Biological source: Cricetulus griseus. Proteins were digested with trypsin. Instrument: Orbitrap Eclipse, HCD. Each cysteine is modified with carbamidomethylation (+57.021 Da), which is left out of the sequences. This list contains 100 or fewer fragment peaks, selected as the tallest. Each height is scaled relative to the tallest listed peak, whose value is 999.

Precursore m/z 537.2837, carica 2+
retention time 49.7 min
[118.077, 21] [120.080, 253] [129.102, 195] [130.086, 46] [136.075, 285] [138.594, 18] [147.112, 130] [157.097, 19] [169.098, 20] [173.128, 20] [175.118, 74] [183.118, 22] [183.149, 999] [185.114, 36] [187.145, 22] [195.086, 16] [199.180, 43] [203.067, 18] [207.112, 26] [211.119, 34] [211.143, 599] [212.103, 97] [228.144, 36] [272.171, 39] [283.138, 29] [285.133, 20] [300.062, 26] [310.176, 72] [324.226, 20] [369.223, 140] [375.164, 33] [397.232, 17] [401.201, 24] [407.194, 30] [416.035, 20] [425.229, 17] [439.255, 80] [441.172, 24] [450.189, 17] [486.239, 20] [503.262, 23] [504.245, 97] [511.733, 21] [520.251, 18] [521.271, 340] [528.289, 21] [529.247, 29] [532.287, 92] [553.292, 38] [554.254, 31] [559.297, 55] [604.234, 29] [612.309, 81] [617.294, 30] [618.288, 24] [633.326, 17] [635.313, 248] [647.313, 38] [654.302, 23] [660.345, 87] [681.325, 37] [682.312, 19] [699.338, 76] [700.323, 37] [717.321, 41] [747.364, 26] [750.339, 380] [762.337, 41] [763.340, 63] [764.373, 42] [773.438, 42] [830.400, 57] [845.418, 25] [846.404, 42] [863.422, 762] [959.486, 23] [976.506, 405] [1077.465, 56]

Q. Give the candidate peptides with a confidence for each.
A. PLIDNPNYK (0.99)

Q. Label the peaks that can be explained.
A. {"a2+": 183.149, "y7+": 863.422, "b2+": 211.143, "y8+": 976.506, "y6+": 750.339, "y4+": 521.271, "immonium Y": 136.075, "y5+": 635.313, "y1-H2O+": 129.102, "y1+": 147.112, "internal NP": 212.103, "y4-NH3+": 504.245, "b4+": 439.255, "y2+": 310.176, "y1-NH3+": 130.086, "y7-NH3+": 846.404, "b5+": 553.292, "internal PNY": 375.164, "y3-NH3+": 407.194, "b7-NH3+": 747.364, "y7-H2O+": 845.418, "internal DNPN": 441.172, "y5-NH3+": 618.288, "y4-H2O+": 503.262, "y8-NH3+": 959.486, "b3+": 324.226, "b6-NH3+": 633.326}